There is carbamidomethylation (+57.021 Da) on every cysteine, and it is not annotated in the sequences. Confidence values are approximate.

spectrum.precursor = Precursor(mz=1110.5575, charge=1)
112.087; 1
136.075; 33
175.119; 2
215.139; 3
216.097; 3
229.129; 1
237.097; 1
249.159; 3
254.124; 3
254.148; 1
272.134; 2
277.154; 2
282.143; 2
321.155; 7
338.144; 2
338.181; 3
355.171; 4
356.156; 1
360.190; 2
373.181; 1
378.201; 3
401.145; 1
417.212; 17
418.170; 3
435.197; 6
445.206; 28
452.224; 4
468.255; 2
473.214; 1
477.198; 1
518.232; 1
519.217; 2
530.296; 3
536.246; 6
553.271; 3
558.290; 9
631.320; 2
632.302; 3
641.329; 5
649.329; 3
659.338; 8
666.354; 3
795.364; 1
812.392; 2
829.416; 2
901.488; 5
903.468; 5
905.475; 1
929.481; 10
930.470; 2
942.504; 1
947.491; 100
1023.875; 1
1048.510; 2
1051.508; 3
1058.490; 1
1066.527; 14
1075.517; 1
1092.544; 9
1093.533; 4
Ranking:
1. (-17.03)-QGIYLTNRY	99%
Mods: cyclisation to pyroglutamate on the N-terminus
Share of listed intensity explained: 47%
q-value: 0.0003
Order taken from the database: Q1-G2
Ion assignments: y2 (338.18) | y3 (452.22) | y4 (553.27) | y5 (666.35) | y6 (829.42) | y7 (942.50) | b3 (282.14) | b4 (445.21) | b5 (558.29) | b6 (659.34) | b8 (929.48) | y4-NH3 (536.25) | y5-NH3 (649.33) | y6-NH3 (812.39) | b6-H2O (641.33) | a3 (254.15) | a4 (417.21) | a5 (530.30) | a8 (901.49) | precursor-H2O (1092.54) | precursor-NH3 (1093.53) | internal YLT-H2O (360.19) | internal YLT (378.20) | imm. R-NH3 (112.09) | imm. Y (136.08)

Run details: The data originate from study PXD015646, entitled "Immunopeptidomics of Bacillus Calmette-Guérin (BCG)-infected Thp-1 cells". Sample preparation did not include digestion with a protease. The mass spectrometer used for acquisition was Orbitrap Fusion Lumos.